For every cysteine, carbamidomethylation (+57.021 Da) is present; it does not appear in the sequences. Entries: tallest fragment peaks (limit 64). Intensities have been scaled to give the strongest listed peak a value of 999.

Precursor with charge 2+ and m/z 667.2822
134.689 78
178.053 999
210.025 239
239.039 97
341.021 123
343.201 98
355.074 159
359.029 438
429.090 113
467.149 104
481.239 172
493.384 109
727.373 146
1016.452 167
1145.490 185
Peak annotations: 481.239 = y4, 727.373 = y6, 1016.452 = y8, 1145.490 = y9
Interpretation: GMECEFVGYNK, highly likely
PTMs: only the fixed ones | Calculated monoisotopic mass: 1332.5479 Da | Mass error: +1.5 ppm | Matched intensity: 21% | Backbone bonds with an ion: 4 of 10 | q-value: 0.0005

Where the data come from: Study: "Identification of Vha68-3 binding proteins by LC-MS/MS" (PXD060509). Organism of origin: Drosophila melanogaster. The study identifies proteins that bind Vha68-3 in Drosophila S2 cells. HA-tagged Vha68-3 was expressed and immunoprecipitated with anti-HA beads, and bound proteins were identified by label-free LC-MS/MS and compared with a control immunoprecipitation. Sample details: strain: S2 cell line; material: cells; extract: anti-HA immunoprecipitate, in-gel digest. Enzyme used for proteolysis: trypsin. Instrument: Orbitrap Fusion Lumos. Fragment m/z values are singly charged equivalents where a charge could be assigned, and as recorded otherwise.